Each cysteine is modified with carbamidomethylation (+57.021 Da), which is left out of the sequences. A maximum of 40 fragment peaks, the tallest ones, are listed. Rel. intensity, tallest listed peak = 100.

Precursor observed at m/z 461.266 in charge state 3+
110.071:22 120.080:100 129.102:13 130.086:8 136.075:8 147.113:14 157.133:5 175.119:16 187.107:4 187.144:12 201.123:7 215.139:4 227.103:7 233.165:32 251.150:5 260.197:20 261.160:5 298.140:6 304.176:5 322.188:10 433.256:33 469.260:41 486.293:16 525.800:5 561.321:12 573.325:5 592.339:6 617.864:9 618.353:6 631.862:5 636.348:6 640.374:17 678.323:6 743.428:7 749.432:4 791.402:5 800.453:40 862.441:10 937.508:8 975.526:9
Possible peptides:
  FLALHGGLSPELK	99%
Modified residues: none; Elemental formula: C65H104N16O17; Matched intensity: 71%; Bonds covered: 10 of 12; Protein: Serine/threonine-protein phosphatase (TGME49_311310, A0A125YWN8); Protein positions: 192-204; Organism: Toxoplasma gondii; Order not fixed by the main ion series: G7-L8, P10-E11
Fragment ions: 147.11 y1, 260.20 y2, 486.29 y4, 573.33 y5, 743.43 y7, 800.45 y8, 937.51 y9, 469.26 y9(2+), 525.80 y10(2+), 561.32 y11(2+), 617.86 y12(2+), 261.16 b2, 618.35 b12(2+), 129.10 y1-H2O, 130.09 y1-NH3, 233.17 a2, 201.12 int. LS, 227.10 int. PE, 251.15 int. LH, 322.19 int. ALH, 110.07 immonium H, 120.08 immonium F

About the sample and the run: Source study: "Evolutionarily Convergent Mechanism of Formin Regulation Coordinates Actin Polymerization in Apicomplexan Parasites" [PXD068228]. The sample derives from Toxoplasma gondii ME49. Recorded for this sample: strain: ME49; extract: in-gel tryptic digest. The protein sample was treated with trypsin for digestion. The mass spectrometer was Orbitrap Eclipse.